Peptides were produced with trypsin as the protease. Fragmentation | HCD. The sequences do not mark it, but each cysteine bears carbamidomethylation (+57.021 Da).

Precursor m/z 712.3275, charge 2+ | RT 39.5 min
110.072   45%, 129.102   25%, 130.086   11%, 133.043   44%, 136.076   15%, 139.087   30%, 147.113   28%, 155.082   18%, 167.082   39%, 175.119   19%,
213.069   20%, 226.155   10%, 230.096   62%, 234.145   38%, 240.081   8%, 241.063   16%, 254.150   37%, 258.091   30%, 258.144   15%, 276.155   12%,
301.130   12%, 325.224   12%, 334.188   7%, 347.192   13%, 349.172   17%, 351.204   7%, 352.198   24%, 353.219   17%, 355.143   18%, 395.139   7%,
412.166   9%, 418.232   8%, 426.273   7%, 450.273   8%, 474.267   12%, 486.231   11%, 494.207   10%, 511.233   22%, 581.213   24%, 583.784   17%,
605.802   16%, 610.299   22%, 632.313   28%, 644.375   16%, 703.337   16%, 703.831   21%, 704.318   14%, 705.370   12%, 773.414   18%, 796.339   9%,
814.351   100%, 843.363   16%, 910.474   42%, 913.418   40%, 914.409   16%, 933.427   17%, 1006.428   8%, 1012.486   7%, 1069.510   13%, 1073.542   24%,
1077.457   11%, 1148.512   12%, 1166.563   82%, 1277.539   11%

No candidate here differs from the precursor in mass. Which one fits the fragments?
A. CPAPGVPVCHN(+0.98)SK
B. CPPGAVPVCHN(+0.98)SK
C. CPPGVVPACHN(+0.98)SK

Answer: C
The matched b and y ions number 9 for A, 13 for B and 17 for C.

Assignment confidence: 99%
Matched peaks:
m/z 147.113: y1 +K
m/z 234.145: y2 +S
m/z 349.172: y3 +N(+0.98)
m/z 486.231: y4 +H
m/z 814.351: y7 +PAC
m/z 913.418: y8 +V
m/z 1012.486: y9 +V
m/z 1069.510: y10 +G
m/z 1166.563: y11 +P
m/z 583.784: y11++
m/z 632.313: y12++ +P
m/z 258.091: b2 +CP
m/z 355.143: b3 +P
m/z 412.166: b4 +G
m/z 511.233: b5 +V
m/z 610.299: b6 +V
m/z 1277.539: b12
m/z 129.102: y1-H2O
m/z 130.086: y1-NH3
m/z 796.339: y7-H2O
m/z 240.081: b2-H2O
m/z 133.043: a1
m/z 230.096: a2
m/z 155.082: internal PG
m/z 254.150: internal PGV
m/z 351.204: internal PPGV
m/z 353.219: internal PGVV
m/z 450.273: internal PPGVV
m/z 581.213: internal PACHN(+0.98)
m/z 110.072: immonium H